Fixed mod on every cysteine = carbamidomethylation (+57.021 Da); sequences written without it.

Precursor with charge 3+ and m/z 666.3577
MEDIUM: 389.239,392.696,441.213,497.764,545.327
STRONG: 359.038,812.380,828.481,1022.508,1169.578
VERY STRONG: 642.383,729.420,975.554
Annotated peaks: y3 +LEK = 389.239, y5 +GV = 545.327, y6 +P = 642.383, y7 +S = 729.420, y8 +V = 828.481, y9 +F = 975.554, b6 = 812.380, b8 +PL = 1022.508, b9 +F = 1169.578
Putative peptide: VKNCYFPLFVSPGVLEK
Estimated probability: 90%
PTMs: only the fixed ones
Chemical formula: C95H145N21O24S
Calculated mass: 1996.0492 Da
Explained intensity: 88%
Cleavages seen: 7 of 16
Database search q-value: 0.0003
Residues the ladder does not order: V1-F6, P7-L8, G13-V14, L15-K17

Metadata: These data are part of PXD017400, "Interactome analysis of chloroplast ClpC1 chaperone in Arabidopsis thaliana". In terms of species, the sample is from Arabidopsis thaliana. Conditions of this sample: material: rosette leaf, StrepTactin affinity eluate. Protease used: trypsin. Mass spectrometer used: Q Exactive.